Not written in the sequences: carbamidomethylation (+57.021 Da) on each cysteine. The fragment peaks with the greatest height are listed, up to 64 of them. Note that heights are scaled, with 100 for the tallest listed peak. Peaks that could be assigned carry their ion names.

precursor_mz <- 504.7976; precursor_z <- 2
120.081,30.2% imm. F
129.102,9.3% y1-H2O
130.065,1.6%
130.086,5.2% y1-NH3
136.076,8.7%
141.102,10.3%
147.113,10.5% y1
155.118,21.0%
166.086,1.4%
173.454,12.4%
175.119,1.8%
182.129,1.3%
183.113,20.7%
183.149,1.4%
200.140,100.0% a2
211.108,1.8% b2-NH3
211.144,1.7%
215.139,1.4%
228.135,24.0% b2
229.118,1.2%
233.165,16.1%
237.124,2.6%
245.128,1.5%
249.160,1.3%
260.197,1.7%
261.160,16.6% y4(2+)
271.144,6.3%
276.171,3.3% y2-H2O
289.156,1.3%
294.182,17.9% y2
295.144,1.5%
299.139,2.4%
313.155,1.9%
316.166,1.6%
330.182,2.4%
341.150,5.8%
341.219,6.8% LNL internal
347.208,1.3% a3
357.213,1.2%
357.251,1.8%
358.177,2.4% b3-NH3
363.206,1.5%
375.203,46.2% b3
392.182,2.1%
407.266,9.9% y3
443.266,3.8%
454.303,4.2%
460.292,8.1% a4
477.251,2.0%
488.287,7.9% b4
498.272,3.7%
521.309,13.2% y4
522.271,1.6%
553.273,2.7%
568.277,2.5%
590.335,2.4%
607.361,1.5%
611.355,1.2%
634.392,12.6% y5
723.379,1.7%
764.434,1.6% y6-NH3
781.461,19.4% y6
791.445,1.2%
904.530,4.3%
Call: NIFLNLFK (firm, 99%)
Formula: C50H77N11O11
Share of listed intensity explained: 67%
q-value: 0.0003
Protein match: UvrABC system protein A (uvrA, D5RCJ7)
Position in protein: 181-188
Taxon: Fusobacterium nucleatum
Observed mass: 1007.581 Da
Order not fixed by the main ion series: N1-I2

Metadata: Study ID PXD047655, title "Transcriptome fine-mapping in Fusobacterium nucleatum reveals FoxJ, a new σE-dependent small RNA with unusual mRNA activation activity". The sample was taken from Fusobacterium nucleatum subsp. nucleatum ATCC 23726. The sample: strain: ATCC 23726; material: cells; genome: NZ_CP028109.1. Enzymatic digestion was performed using trypsin. Instrument = Orbitrap Fusion; fragmentation = HCD.